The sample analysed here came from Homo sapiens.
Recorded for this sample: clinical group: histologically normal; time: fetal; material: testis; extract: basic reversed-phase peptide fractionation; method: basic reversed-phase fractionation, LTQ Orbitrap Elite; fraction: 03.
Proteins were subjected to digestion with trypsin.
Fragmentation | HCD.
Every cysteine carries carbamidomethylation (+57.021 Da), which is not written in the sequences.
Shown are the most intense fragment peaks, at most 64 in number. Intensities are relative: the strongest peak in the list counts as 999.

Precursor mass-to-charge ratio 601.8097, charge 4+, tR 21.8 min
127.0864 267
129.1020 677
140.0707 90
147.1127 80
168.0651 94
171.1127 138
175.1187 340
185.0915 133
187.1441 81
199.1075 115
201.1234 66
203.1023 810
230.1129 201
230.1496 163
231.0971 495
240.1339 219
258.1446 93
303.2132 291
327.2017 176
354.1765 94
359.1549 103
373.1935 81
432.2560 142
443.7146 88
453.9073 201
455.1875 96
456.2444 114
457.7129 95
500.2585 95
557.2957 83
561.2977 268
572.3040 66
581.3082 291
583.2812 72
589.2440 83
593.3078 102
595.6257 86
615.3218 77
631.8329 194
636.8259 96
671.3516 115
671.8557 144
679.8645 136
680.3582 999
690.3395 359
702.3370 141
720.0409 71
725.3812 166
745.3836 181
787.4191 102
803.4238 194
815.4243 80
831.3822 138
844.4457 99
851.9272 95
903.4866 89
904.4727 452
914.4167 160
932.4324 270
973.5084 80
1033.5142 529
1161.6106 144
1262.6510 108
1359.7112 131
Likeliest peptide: TETQEKNTLPTKETIEQ(deam)EKR (confidence 99%)
Molecular formula: C100H170N28O40 | Monoisotopic mass: 2403.2129 Da | Error: -1.3 ppm | Backbone bonds with an ion: 16 of 19 | Protein match: Thymosin beta-10 (TMSB10, P63313) | Species: Homo sapiens | Neutral mass: 2403.210 Da | Residues the ladder does not order: T1-E2, T3-E5
Peaks accounted for: 171.1127 internal PT-CO, 175.1187 y(1), 199.1075 internal PT, 203.1023 a(2), 230.1129 internal TQ, 230.1496 internal TK, 231.0971 b(2), 240.1339 internal EK-H2O, 258.1446 internal EK, 303.2132 y(2), 327.2017 internal PTK, 359.1549 internal ETQ, 432.2560 y(3), 453.9073 y(11)+++, 456.2444 internal PTKE, 457.7129 b(8)-H2O++, 557.2957 internal PTKET, 561.2977 y(4), 572.3040 b(15)+++, 581.3082 y(9)++, 589.2440 b(5), 631.8329 y(10)++, 671.3516 y(11)-H2O++, 671.8557 y(11)-H2O++ M+1, 680.3582 y(11)++, 690.3395 y(5), 725.3812 y(18)+++, 787.4191 y(13)++, 803.4238 y(6), 831.3822 b(7), 844.4457 y(14)++, 904.4727 y(7), 914.4167 b(8)-H2O, 932.4324 b(8), 1033.5142 y(8), 1161.6106 y(9), 1262.6510 y(10), 1359.7112 y(11)